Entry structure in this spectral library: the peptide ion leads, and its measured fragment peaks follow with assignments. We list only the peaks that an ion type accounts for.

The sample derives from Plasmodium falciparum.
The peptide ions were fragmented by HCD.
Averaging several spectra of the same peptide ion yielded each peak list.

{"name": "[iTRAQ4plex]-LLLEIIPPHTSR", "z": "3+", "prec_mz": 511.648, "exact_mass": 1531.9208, "mz": [110.0715,145.1083,175.1192,199.1811,227.1760,230.1986,235.1196,241.6278,250.6331,258.1940,290.1541,299.1595,347.6860,363.1992,371.2786,456.3682,484.3631,500.2589,580.2851,597.3119,676.3548,677.3399,694.3650,698.4965,726.4907], "intensity": [14,17,16,6,5,6,14,7,22,17,7,38,57,13,27,8,35,20,5,67,7,9,100,5,44], "annotation": ["imm H","intact tag","y1","internal-LL-CO","internal-LL","a1","internal-PH","y4-H2O²⁺","y4²⁺","b1","y5-H2O²⁺","y5²⁺","y6²⁺","y3","b2","a3","b3","y4","y5-NH3","y5","y6-H2O","y6-NH3","y6","a5","b5"]}
Confidence: almost certain

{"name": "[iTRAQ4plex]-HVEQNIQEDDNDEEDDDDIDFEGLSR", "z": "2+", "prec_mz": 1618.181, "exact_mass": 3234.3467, "mz": [110.0685,145.1045,158.0885,175.1145,229.1126,245.1184,254.1666,262.1449,282.1609,334.1316,353.2334,375.2261,381.2277,415.2204,432.2472,482.2733,510.2687,561.2881,610.3306,638.3257,691.3310,708.3544,724.3728,735.3420,752.3673,823.3788,837.4566,865.4509,936.4632,993.5089,1051.4885,1166.5151,1281.5406], "intensity": [12,23,9,26,5,10,8,10,50,9,6,6,39,5,55,6,39,9,5,26,5,100,7,5,59,12,7,22,40,8,31,17,14], "annotation": ["imm H","intact tag","y1-NH3","y1","internal-VE","y2-NH3","a1","y2","b1","internal-FEG","a2","y3","b2","y4-NH3","y4","a3","b3","y5","a4","b4","y6-NH3","y6","a5","b5-NH3","b5","y7","a6","b6","y8","b7","y9","y10","y11"]}
Confidence: almost certain

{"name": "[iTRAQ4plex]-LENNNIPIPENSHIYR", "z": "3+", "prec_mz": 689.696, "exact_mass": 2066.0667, "mz": [110.0714,136.0758,145.1080,175.1190,230.1986,258.1934,338.1829,387.2371,501.2811,508.2523,565.2383,588.3271,615.3233,678.3213,701.3714,712.3408,729.3666,789.4010,842.4523,1015.4973,1225.6342], "intensity": [46,35,47,31,10,20,13,14,19,22,17,9,49,9,13,13,100,19,27,67,36], "annotation": ["imm H","imm Y","intact tag","y1","a1","b1","y2","b2","b3","y8²⁺","internal-PENSH","y4","b4","internal-PENSHI","a5","b5-NH3","b5","y6","b6","y8","y10"]}
Confidence: almost certain

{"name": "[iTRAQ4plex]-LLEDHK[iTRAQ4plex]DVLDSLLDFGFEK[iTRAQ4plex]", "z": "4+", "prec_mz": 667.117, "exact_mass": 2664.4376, "mz": [145.1087,291.2156,380.5492,402.2483,420.2589,489.6098,567.3271,570.3209,615.3494,619.8554,624.3503,676.3987,733.9116,768.4222,771.4189,777.4277,886.4462], "intensity": [22,100,20,23,47,14,24,53,23,28,53,15,42,36,16,23,13], "annotation": ["intact tag","y1","b7³⁺","y2-H2O","y2","b10³⁺","y3","b7²⁺","b4","b8²⁺","y4","b9²⁺","b10²⁺","b11-H2O²⁺","y5","b11²⁺","y6"]}
Confidence: almost certain

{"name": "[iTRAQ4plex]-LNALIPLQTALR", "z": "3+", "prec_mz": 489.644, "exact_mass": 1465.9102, "mz": [101.0714,145.1087,158.0929,175.1195,183.1498,211.1448,258.1944,271.1776,339.2040,359.2416,372.2380,399.7468,415.2804,442.2769,443.2753,460.2897,528.3652,556.3601,570.3382,571.3216,588.3489,669.4450,701.4334,798.4866], "intensity": [5,8,4,20,28,11,7,5,8,6,18,5,17,4,100,18,14,51,6,8,34,10,19,40], "annotation": ["imm Q","intact tag","y1-NH3","y1","internal-IP-CO","internal-IP","b1","y2-NH3","internal-PLQ","y3","b2","y7²⁺","a3","y4-H2O","b3","y4","a4","b4","y5-H2O","y5-NH3","y5","b5","y6","y7"]}
Confidence: almost certain

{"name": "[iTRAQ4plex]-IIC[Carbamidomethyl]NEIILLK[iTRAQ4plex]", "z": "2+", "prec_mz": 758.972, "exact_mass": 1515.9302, "mz": [145.1089,230.1983,244.0925,258.1932,274.1891,275.0808,291.2149,357.1779,404.1233,404.2990,503.3125,517.2069,517.3837,531.3098,630.4666,645.3511,743.5517,750.4582,986.6367], "intensity": [32,7,5,8,6,8,100,8,14,90,6,12,77,7,40,17,15,8,5], "annotation": ["intact tag","a1","internal-NE","b1","y1-NH3","internal-C[Carbamidomethyl]N","y1","internal-NEI","internal-C[Carbamidomethyl]NE","y2","a3","internal-IC[Carbamidomethyl]NE","y3","b3","y4","b4","y5","parent-NH3²⁺","y7"]}
Confidence: almost certain